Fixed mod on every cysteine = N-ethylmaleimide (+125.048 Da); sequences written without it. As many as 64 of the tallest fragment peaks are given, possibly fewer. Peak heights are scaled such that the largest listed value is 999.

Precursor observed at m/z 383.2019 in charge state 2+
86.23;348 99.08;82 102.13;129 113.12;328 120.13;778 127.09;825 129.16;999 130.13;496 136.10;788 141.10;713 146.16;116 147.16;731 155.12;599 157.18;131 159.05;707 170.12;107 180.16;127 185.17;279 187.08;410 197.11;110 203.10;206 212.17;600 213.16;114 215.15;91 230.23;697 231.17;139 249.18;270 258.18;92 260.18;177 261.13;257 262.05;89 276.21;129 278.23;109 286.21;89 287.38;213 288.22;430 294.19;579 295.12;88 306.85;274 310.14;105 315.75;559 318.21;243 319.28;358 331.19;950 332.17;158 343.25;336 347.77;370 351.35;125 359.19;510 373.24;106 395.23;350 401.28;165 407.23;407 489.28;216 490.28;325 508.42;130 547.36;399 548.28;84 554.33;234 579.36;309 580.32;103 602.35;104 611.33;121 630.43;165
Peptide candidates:
- (+26)-AGGFLM(ox)K	0.85
- anything else	0.15
Mods: an acetaldehyde adduct on the N-terminus and oxidation on M6
Error: +0.2 ppm
Bonds covered: 5 of 6
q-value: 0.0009
Precursor neutral mass: 764.389 Da
Order not fixed by the main ion series: A1-G2
Peak annotations: Imm-L/I at 86.23, Imm-F at 120.13, a(2) at 127.09, y(1)-H2O at 129.16, y(1) at 147.16, b(2) at 155.12, b(3) at 212.17, y(2)-H2O at 276.21, y(2) at 294.19, b(4) at 359.19, y(3) at 407.23, y(4) at 554.33, y(5) at 611.33

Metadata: The study covers Homo sapiens and Mus musculus. The sample: extract: in-gel tryptic digest. Digestion protease: trypsin. Data were collected with HCD fragmentation on Orbitrap Fusion Lumos. Fragment m/z values are accurate only to about 0.5.